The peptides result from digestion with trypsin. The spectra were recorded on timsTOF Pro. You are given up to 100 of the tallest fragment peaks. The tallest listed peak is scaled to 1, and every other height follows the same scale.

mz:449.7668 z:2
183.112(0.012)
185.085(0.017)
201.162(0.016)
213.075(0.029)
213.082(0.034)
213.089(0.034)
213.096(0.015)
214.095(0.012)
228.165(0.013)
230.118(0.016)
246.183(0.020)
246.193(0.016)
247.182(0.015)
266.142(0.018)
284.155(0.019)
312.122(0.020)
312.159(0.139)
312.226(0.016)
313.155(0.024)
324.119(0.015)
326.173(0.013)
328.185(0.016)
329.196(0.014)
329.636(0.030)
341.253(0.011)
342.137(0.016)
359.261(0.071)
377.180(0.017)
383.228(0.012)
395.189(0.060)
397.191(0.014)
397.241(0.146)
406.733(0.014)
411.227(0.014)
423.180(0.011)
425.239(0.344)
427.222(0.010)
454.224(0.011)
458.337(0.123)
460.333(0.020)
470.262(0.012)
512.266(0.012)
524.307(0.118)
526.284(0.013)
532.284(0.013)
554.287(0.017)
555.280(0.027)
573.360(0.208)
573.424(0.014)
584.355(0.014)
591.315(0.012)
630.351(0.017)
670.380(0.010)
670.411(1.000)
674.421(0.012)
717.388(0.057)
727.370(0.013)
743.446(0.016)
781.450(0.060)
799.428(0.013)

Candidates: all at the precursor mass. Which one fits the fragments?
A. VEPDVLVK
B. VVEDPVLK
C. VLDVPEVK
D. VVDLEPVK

The answer is A, VEPDVLVK.

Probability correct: 99%
Ion assignments: 213.089 -> int(PD); 246.183 -> y2; 312.159 -> int(PDV); 326.173 -> b3; 328.185 -> int(DVL); 341.253 -> y3-H2O; 359.261 -> y3; 423.180 -> b4-H2O; 425.239 -> int(PDVL); 458.337 -> y4; 524.307 -> int(PDVLV); 573.360 -> y5; 670.411 -> y6; 781.450 -> y7-H2O